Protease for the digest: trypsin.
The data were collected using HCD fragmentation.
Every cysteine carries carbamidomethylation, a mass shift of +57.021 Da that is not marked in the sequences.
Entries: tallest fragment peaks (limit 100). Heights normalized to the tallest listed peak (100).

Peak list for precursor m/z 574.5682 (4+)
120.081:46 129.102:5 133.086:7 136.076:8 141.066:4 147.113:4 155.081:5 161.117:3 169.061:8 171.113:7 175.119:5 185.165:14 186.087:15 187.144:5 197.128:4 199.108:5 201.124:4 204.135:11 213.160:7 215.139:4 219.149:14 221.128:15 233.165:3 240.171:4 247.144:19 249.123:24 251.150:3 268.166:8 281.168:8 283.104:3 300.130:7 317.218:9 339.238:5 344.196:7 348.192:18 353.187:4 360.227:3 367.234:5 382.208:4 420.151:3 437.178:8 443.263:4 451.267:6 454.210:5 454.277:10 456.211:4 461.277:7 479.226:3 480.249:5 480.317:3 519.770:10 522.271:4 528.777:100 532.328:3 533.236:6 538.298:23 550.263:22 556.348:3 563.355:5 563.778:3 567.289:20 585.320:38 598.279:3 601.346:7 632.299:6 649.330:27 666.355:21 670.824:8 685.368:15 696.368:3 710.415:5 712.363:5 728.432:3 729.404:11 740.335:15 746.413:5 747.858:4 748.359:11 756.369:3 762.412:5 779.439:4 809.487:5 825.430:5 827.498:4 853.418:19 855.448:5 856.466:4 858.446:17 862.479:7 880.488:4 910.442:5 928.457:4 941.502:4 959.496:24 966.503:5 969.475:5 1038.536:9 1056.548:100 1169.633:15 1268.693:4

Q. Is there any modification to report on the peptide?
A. Nope.

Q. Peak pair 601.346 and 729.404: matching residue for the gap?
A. A difference of 128.058 is observed; it matches glutamine (Q), residue mass 128.059.

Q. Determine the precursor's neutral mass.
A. It is 2294.244 Da, since (m/z − 1.00728) × 4 gives that value.

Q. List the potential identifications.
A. ANNPGIVLTFVLPTEQFHLGK, confident, 99%

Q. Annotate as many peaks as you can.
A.
imm F: 120.081
y1-18: 129.102
y1: 147.113
internal PG: 155.081
b2-17: 169.061
internal GI: 171.113
internal IV-28: 185.165
b2: 186.087
internal LT-28: 187.144
internal LT-18: 197.128
internal PT: 199.108
y2: 204.135
internal IV: 213.160
internal LT: 215.139
internal FV-28: 219.149
internal TF-28: 221.128
internal FV: 247.144
internal TF: 249.123
internal HL: 251.150
internal PGI: 268.166
b3-17: 283.104
b3: 300.130
y3: 317.218
internal TFV: 348.192
internal FVL: 360.227
internal PGIV: 367.234
internal NPGI: 382.208
b5-17: 437.178
b5: 454.210
y4: 454.277
internal PTEQ: 456.211
internal VLTF: 461.277
y8^2+: 480.249
internal PGIVL: 480.317
y9-18^2+: 519.770
y9^2+: 528.777
b6-17: 550.263
b6: 567.289
y10^2+: 585.320
y5: 601.346
b7-17: 649.330
b7: 666.355
y6: 729.404
internal PTEQFH: 740.335
b8-17: 762.412
b8: 779.439
y15-17^2+: 856.466
y7: 858.446
b9-18: 862.479
b9: 880.488
y8: 959.496
y9-18: 1038.536
y9: 1056.548
y10: 1169.633
y11: 1268.693

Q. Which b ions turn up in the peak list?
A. b2, b3, b5, b6, b7, b8 and b9.